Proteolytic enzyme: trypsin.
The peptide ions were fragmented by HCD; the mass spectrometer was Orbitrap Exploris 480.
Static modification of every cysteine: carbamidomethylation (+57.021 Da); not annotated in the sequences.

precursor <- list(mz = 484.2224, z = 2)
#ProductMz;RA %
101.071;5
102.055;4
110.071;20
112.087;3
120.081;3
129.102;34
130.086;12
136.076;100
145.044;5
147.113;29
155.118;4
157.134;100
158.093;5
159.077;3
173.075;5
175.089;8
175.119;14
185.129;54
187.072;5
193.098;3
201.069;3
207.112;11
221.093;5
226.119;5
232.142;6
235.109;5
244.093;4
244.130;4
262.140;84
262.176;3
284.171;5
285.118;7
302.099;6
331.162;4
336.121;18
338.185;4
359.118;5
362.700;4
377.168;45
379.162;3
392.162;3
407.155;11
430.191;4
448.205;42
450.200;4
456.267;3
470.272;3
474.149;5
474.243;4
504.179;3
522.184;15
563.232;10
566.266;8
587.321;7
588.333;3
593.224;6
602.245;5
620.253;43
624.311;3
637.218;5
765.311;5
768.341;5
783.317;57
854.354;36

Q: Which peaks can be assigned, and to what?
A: y_1 +K 147.113, y_2 +D 262.140, y_3 +N(+0.98) 377.168, y_4 +A 448.205, y_5 +D 563.232, y_6 +G 620.253, y_7 +Y 783.317, y_7 2+ 392.162, y_8 +A 854.354, b_2 +IA 185.129, y_1-H2O 129.102, y_1-NH3 130.086, y_2-H2O 244.130, y_4-H2O 430.191, y_6-H2O 602.245, y_7-H2O 765.311, a_2 157.134, int(DA-CO) 159.077, int(DA) 187.072, int(YG-CO) 193.098, int(AY-CO) 207.112, int(YG) 221.093, int(AY) 235.109, int(GDA) 244.093, int(DAN(+0.98)) 302.099, int(YGD) 336.121, int(GDAN(+0.98)) 359.118, int(AYGD) 407.155, Y immonium 136.076

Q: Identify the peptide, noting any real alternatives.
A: {"IAYGDAN(+0.98)DK": 0.99}